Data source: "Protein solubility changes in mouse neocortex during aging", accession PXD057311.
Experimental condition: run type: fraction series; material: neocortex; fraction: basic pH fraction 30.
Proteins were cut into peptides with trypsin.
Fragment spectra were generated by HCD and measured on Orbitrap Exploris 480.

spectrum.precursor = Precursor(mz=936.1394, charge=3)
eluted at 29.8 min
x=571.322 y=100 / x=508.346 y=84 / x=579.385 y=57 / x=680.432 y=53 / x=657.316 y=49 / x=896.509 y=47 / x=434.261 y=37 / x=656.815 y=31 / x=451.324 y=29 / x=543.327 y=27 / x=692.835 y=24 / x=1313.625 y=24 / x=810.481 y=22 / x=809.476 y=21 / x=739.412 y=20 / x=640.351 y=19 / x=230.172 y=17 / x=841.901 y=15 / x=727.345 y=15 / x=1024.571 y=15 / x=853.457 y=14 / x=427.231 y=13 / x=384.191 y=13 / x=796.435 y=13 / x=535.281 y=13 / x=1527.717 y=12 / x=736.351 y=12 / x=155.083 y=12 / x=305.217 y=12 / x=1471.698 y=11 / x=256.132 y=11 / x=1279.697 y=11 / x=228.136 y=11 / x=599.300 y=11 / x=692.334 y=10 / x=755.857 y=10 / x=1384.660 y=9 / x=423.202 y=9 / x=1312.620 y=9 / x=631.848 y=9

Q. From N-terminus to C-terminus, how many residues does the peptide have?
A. 24 amino acid residues.

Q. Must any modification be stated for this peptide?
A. Yes, a TMTpro tag on the N-terminus and a TMTpro tag on K24.

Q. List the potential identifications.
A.
* (tmtpro)-EHPAGGASGEDASGPGTQSETAGK(tmtpro) (near certain, 99%)

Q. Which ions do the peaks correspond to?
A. y_1 451.324, y_2 508.346, y_3 579.385, y_4 680.432, y_5 809.476, y_6 896.509, y_7 1024.571, y_10 1279.697, y_10 2+ 640.351, b_1 434.261, b_2 571.322, b_4 739.412, b_5 796.435, b_6 853.457, b_6 2+ 427.231, b_10 2+ 599.300, b_11 1312.620, b_11 2+ 656.815, b_12 2+ 692.334, b_14 1527.717, a_2 543.327, int(GP) 155.083, int(PGT) 256.132, int(PGTQ) 384.191, whole tag 305.217, b_11 2+ isotope 657.316, y_5 isotope 810.481

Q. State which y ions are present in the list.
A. y1, y2, y3, y4, y5, y6, y7 and y10.

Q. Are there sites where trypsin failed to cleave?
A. Zero.

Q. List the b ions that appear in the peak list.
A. b1, b2, b4, b5, b6, b10, b11, b12 and b14.